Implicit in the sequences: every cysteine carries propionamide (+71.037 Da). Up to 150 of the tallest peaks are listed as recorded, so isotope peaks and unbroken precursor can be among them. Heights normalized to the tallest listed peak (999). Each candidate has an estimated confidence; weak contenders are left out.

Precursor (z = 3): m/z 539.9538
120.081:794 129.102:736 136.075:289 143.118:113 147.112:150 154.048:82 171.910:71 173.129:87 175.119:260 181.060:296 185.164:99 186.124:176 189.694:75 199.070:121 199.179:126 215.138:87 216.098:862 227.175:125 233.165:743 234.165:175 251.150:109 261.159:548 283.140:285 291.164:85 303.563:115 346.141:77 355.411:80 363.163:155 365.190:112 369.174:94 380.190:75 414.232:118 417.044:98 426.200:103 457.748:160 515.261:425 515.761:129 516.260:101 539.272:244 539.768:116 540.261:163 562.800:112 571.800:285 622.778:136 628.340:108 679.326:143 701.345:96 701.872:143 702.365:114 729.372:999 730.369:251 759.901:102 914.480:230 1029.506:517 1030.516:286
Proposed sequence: SQFLIN[Deamidated]GKPFYFR (0.99)
Modifications: deamidation on N6 | Theoretical neutral mass: 1616.8351 Da | Precursor error: +2.8 ppm | Backbone bonds with an ion: 7 of 12 | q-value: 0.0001 | Neutral mass: 1616.840 Da | Order not fixed by the main ion series: S1-Q2, G7-K8, P9-F12
Identified fragments: immonium F = 120.081, immonium Y = 136.075, y1 = 175.119, GK internal = 186.124, b2-NH3 = 199.070, LI-CO internal = 199.179, b2 = 216.098, LI internal = 227.175, FL-CO internal = 233.165, FL-CO internal isotope = 234.165, FL internal = 261.159, b3-NH3 = 346.141, b3 = 363.163, y5^2 = 365.190, IN[Deamidated]GK internal = 414.232, y7^2 = 457.748, y8^2 = 515.261, y8^2 isotope = 515.761, y8^2 2nd isotope = 516.260, y9^2 = 571.800, y10^2 = 628.340, y11^2 = 701.872, y5 = 729.372, y5 isotope = 730.369, y7 = 914.480, y8 = 1029.506, y8 isotope = 1030.516

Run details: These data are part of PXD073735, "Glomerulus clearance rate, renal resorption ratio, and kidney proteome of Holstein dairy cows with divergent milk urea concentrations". This one is from Bos taurus. Sample conditions: strain: German Holstein; material: kidney cortex and medulla; medium: total mixed ration, 15% crude protein. Digestion: trypsin. The instrument in this experiment was Q Exactive HF.